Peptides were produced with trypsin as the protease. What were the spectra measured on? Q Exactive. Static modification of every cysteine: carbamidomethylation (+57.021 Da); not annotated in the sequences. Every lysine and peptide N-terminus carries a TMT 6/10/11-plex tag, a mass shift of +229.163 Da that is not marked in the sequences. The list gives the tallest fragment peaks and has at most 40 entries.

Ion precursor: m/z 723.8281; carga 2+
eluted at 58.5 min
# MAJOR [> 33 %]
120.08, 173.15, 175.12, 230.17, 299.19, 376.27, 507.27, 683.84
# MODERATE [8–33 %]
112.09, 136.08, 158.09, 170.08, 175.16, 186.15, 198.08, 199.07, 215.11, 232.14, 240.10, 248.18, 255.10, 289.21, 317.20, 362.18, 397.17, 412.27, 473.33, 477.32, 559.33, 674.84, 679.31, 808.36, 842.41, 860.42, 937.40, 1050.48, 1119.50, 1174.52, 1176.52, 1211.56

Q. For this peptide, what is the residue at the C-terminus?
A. That is arginine (R).

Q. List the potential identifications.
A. S[+79.9663]IEEGDGAFGR
Match confidence: confident, 99%

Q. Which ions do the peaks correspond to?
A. {"Imm-R-NH3": 112.09, "Imm-F": 120.08, "y1-NH3": 158.09, "y1": 175.12, "y2-NH3": 215.11, "cleaved tag": 230.17, "y2": 232.14, "y3-NH3": 362.18, "b1": 397.17, "b2-H3PO4": 412.27, "y5": 507.27, "precursor-H3PO4^2": 674.84, "y7": 679.31, "y8": 808.36, "b6-H3PO4": 842.41, "y9": 937.40, "y10": 1050.48}

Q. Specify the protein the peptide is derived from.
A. GRB10-interacting GYF protein 1 (GIGYF1, O75420), residues 137 to 147.

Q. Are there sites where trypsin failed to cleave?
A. No.

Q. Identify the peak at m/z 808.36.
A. Peak at m/z 808.36, assigned y8: the last 8 residues (EGDGAFGR), charge 1+.